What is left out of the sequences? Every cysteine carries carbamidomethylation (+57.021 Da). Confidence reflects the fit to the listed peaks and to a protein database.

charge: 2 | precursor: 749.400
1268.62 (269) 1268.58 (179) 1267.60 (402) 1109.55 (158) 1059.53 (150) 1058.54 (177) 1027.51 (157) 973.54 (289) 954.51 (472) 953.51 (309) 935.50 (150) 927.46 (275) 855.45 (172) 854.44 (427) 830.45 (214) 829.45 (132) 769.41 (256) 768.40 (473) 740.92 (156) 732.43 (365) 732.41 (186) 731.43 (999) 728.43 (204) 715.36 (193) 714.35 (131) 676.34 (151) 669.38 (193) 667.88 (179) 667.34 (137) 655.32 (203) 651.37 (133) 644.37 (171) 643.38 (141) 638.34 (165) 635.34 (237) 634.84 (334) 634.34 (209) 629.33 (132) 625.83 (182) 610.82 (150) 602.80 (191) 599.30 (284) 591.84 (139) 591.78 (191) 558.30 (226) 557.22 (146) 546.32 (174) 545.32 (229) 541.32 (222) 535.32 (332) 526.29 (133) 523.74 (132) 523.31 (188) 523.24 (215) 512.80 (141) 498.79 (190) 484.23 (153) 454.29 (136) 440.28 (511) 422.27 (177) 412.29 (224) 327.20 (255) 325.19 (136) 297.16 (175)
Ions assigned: {"y6": 545.32, "y7 +V": 644.37, "y9 +GQ": 829.45, "y11 +TQ": 1058.54, "b4": 327.20, "b5 +I": 440.28, "b6 +T": 541.32, "b7 +Q": 669.38, "b9 +GQ": 854.44, "b10 +V": 953.51, "b14": 1267.60, "b5-18": 422.27, "b6-18": 523.24, "b7-18": 651.37, "b10-18": 935.50, "a5": 412.29, "b9 iso1": 855.45, "y11 iso1": 1059.53, "b14 iso1": 1268.58}
Best match: SAPAITQGQVAEGGVL
Certainty: 90%
Molecular formula: C64H108N18O23; Cleavages seen: 7 of 15; Taxon: Homo sapiens; Observed mass: 1496.785 Da; Peptide ends: one end was not made by the enzyme; Order not fixed by the main ion series: S1-A4, G8-Q9, A11-G14, V15-L16

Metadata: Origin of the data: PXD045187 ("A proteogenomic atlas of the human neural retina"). This one is from Homo sapiens. Recorded for this sample: material: neural retina; clinical group: healthy (no visual impairment). Proteins were cut into peptides with chymotrypsin. For these measurements the instrument was timsTOF Pro 2. Low-resolution MS/MS; allow 0.5 m/z on fragment masses.